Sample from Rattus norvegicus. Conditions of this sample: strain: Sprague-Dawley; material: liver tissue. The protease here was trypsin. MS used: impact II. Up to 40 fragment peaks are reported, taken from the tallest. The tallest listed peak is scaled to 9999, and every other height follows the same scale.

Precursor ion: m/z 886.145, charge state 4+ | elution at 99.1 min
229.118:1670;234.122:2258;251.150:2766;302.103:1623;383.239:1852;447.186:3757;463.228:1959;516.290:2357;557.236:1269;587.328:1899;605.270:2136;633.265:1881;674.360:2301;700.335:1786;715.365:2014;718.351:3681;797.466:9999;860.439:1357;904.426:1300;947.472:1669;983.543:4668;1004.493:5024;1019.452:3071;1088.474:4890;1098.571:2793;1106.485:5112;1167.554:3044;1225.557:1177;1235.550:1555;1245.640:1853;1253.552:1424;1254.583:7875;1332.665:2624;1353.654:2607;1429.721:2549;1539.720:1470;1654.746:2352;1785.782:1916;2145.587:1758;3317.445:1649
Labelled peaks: 1254.583 = y10 | 1106.485 = b10 | 1004.493 = y8 | 1088.474 = y18++ | 718.351 = b7 | 1019.452 = b9 | 1167.554 = y9 | 251.150 = b2 | 1353.654 = y11 | 1654.746 = y14 | 674.360 = y5 | 463.228 = b4 | 1785.782 = y15 | 383.239 = y3 | 700.335 = b7-H2O | 229.118 = internal EV | 947.472 = y7 | 1235.550 = b11-H2O | 1539.720 = y13 | 1253.552 = b11 | 860.439 = y6 | 904.426 = b8 | 557.236 = internal PGTWD | 1225.557 = a11
Best hit: LHPDPGTWDSFLENFMDGEVSYGSWYQHVK
Reliability: almost certain, 99%
Formula: C163H221N39O49S; Bonds covered: 19 of 29; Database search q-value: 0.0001; Protein match: Sulfotransferase 1A1 (Sult1a1, P17988); Observed mass: 3540.551 Da; Order not fixed by the main ion series: L1-H2, P3-D4, P5-T7, E13-F15, G18-E19, Y26-Q27, H28-K30